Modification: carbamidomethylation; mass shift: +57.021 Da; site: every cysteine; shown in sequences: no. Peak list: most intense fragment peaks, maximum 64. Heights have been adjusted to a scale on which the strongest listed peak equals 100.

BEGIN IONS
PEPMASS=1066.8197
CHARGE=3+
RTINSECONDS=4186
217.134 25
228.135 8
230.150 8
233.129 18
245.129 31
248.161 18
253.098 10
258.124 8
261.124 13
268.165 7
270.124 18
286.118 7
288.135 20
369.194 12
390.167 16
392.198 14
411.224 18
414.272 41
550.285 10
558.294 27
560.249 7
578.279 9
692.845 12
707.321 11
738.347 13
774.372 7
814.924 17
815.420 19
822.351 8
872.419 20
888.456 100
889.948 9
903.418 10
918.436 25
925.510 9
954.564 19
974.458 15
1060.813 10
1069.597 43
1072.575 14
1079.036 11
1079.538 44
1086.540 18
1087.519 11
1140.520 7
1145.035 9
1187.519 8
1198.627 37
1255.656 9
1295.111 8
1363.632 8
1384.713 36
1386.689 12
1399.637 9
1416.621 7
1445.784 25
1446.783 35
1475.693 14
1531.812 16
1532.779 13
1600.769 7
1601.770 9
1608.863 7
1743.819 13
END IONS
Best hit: WTVCM(ox)DTMPLGFPFDRPIDETN(deam)FYTK [moderate, 70%]; alternatively WTVCMDTM(ox)PLGFPFDRPIDETN(deam)FYTK [very weak, 20%]
Neutral mass: 3197.437 Da
Interpreted peaks (first sequence): 248.16 = y(2); 411.22 = y(3); 558.29 = y(4); 774.37 = y(6); 903.42 = y(7); 692.85 = y(11)(2+); 1743.82 = y(14); 872.42 = y(14)(2+); 974.46 = y(16)(2+); 1079.54 = y(18)(2+); 1145.04 = y(19)(2+); 288.14 = b(2); 230.15 = y(2)-H2O; 270.12 = b(2)-H2O; 369.19 = b(3)-H2O; 1187.52 = b(10)-CH4SO; 1060.81 = precursor-H2O(3+); 268.17 = internal-PLG; 392.20 = internal-FPF

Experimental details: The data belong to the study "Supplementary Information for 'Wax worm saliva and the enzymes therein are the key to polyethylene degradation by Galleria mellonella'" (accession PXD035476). Sample source (organism): Galleria mellonella. Saliva diluted in Tris-Cl/NaCl/DTT/glycerol buffer; tryptic peptides separated on Easy-nLC 1000 with PepMap C18 (15 cm), 60 min gradient; Q Exactive HF, data-dependent top-15 HCD, positive mode; Sequest/Proteome Discoverer search. Conditions of this sample: material: saliva; time: larva; medium: beeswax. The enzyme used for digestion was trypsin. Instrument | Q Exactive HF.